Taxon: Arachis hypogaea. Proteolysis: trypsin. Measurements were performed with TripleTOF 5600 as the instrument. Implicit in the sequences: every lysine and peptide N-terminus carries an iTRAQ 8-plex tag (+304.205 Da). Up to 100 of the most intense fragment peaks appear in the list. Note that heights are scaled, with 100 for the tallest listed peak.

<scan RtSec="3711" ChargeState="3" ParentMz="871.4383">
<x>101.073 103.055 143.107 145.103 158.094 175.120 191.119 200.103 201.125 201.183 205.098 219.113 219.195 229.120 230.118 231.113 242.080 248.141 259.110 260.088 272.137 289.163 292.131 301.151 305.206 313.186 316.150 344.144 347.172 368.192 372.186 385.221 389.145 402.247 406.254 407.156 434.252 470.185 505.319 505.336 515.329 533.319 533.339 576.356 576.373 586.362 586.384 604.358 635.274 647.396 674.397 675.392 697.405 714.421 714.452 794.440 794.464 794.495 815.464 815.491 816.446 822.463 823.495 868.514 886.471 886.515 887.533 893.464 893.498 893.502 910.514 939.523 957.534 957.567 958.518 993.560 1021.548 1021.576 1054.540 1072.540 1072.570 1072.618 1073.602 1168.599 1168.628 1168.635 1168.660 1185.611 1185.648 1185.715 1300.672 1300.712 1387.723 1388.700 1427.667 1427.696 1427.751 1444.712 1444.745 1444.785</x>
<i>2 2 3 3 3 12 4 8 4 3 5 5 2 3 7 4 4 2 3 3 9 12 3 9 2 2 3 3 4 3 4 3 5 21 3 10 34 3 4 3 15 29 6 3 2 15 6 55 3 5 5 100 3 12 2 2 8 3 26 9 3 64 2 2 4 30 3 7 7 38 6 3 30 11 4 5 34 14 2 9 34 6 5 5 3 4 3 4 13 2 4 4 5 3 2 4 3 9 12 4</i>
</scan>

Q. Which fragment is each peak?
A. 175.120 is y1, 289.163 is y2, 402.247 is y3, 515.329 is y4, 586.362 is y5, 714.421 is y6, 815.464 is y7, 886.515 is y8, 957.534 is y9, 1072.570 is y10, 1185.648 is y11, 1300.672 is y12, 1387.723 is y13, 1444.745 is y14, 434.252 is b1, 533.319 is b2, 604.358 is b3, 675.392 is b4, 822.463 is b5, 893.502 is b6, 1021.576 is b7, 1168.628 is b8, 1427.696 is b11, 158.094 is y1-NH3, 272.137 is y2-NH3, 385.221 is y3-NH3, 697.405 is y6-NH3, 868.514 is y8-H2O, 939.523 is y9-H2O, 1168.635 is y11-NH3, 406.254 is a1, 505.336 is a2, 576.373 is a3, 647.396 is a4, 794.464 is a5, 993.560 is a7, 191.119 is int(AF-CO), 200.103 is int(AQ), 205.098 is int(FG), 219.113 is int(AF), 260.088 is int(GSD), 301.151 is int(ATQ), 313.186 is int(QAL), 316.150 is int(SDL), 344.144 is int(DLD), 347.172 is int(FAQ), 372.186 is int(AATQ), 407.156 is int(FGSD)

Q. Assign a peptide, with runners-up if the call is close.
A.
- EVAAFAQFGSDLDAATQALLNR: very strong, 99%